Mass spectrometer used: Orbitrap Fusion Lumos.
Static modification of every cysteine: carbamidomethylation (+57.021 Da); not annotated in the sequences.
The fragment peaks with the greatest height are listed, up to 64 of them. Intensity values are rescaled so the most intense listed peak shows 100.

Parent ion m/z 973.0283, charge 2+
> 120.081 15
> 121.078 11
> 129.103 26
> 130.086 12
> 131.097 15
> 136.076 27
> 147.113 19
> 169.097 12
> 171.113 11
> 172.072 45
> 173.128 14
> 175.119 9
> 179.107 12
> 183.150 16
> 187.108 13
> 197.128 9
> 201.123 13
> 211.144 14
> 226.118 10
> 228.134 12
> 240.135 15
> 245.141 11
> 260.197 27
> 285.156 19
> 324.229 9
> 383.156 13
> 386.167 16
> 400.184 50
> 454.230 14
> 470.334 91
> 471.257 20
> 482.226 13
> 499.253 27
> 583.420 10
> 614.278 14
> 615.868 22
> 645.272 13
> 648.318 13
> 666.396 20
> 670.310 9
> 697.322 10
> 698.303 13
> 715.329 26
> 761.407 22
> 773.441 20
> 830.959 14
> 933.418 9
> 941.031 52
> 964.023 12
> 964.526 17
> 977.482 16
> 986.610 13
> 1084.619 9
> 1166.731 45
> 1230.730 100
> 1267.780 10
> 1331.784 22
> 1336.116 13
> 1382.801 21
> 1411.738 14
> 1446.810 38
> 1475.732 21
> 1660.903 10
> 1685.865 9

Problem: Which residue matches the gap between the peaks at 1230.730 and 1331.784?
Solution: The difference is 101.054, which corresponds to threonine (T), residue mass 101.048.

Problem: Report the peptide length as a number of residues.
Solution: Its length is 18 residues.

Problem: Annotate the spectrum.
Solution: y1 +K (147.113), y2 +I (260.197), y4 +PI (470.334), y5 +L (583.420), y9 (986.610), y11 +PF (1230.730), y11(2+) (615.868), y12 +T (1331.784), y12(2+) (666.396), y13 +D (1446.810), y14(2+) +V (773.441), y15 +D (1660.903), y15(2+) (830.959), b2 +GN (172.072), b3 +I (285.156), b4 +D (400.184), b5 +V (499.253), b6 +D (614.278), b7 +T (715.329), b14 (1475.732), b16 +PI (1685.865), y1-18 (129.103), y1-17 (130.086), y11-64 (1166.731), y12-64 (1267.780), y13-64 (1382.801), b4-17 (383.156), b5-17 (482.226), b7-18 (697.322), b7-17 (698.303), b14-64 (1411.738), a5 (471.257), precursor-64(2+) (941.031), precursor-18(2+) (964.023), precursor-17(2+) (964.526), internal-LP-28 (183.150), internal-LP (211.144), internal-NI (228.134), internal-LPI (324.229), internal-PFGAM[Oxidation]K (648.318), immonium F (120.081)

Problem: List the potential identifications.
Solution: GNIDVDTPFGAM[Oxidation]KLPIIK
Reliability: near certain
Other contenders: none found

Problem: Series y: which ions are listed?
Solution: y1, y2, y4, y5, y9, y11, y12, y13, y14 and y15.